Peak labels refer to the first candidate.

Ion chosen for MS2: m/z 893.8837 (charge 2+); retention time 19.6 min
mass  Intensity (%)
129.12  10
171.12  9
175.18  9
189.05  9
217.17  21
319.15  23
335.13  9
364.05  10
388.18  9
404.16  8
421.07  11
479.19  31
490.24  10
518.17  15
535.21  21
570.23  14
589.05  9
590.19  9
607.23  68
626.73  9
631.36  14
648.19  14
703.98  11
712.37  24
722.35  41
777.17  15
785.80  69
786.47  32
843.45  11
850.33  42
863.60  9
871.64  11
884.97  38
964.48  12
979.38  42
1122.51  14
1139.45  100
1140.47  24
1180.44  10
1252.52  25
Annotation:
175.18 → y1
335.13 → y2
479.19 → y4
607.23 → y5
722.35 → y6
850.33 → y7
979.38 → y8
490.24 → y8 2+
1139.45 → y9
570.23 → y9 2+
1252.52 → y10
626.73 → y10 2+
712.37 → y12 2+
785.80 → y13 2+
843.45 → y14 2+
217.17 → b2
364.05 → b3
421.07 → b4
535.21 → b5
648.19 → b6
1180.44 → b10
590.19 → y5-NH3
1122.51 → y9-NH3
518.17 → b5-NH3
631.36 → b6-NH3
189.05 → a2
404.16 → y3-H2O or b4-NH3
884.97 → precursor-H2O 2+
1140.47 → y9 iso1
Candidate: TDFGNIC[+57.0215]EKDQGSC[+57.0215]R
Confidence in the match: very strong
Precursor mass error: +6.6 ppm | Cleavages seen: 13 of 14 | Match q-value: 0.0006 | Order not shown by the fragments: G12-S13

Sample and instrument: The biological material was derived from Sus scrofa domesticus. The sample: strain: Duroc; material: seminal plasma extracellular vesicles; method: nano-LC C18, Orbitrap Fusion Lumos, positive mode, data-dependent acquisition. The digest was prepared with trypsin. The technique used to fragment the peptides was HCD. Fragment m/z values are accurate only to about 0.5.